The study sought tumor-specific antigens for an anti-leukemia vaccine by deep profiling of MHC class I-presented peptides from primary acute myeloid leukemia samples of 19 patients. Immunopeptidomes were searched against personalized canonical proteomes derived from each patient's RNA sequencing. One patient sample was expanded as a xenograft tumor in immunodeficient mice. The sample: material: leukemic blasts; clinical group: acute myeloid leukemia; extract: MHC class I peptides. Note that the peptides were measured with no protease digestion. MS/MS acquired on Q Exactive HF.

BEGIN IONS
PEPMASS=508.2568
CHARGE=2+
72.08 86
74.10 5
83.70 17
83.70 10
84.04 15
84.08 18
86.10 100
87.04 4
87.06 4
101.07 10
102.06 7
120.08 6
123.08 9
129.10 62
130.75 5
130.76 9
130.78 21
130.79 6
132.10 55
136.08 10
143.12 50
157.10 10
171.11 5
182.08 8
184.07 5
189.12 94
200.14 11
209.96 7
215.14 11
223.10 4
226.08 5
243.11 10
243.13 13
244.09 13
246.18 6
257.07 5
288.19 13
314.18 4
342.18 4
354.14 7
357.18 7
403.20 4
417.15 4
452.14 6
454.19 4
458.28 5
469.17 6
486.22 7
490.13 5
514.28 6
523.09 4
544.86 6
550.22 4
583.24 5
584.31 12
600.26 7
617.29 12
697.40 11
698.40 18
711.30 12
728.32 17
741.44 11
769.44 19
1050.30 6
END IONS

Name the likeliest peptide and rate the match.
IENEGGQVGL
Match confidence: confident, 99%

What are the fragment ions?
[(132.10, "y1"), (189.12, "y2"), (288.19, "y3"), (243.13, "b2"), (357.18, "b3"), (486.22, "b4"), (600.26, "b6"), (728.32, "b7"), (171.11, "y2-H2O"), (583.24, "b6-NH3"), (711.30, "b7-NH3"), (215.14, "a2"), (129.10, "int. VG-CO"), (157.10, "int. VG"), (226.08, "int. EN-H2O"), (243.11, "int. GGQ"), (244.09, "int. EN"), (342.18, "int. GGQV"), (72.08, "imm(V)"), (84.04, "imm(E-H2O)"), (86.10, "imm(L/I)"), (87.06, "imm(N)"), (101.07, "imm(Q)"), (102.06, "imm(E)")]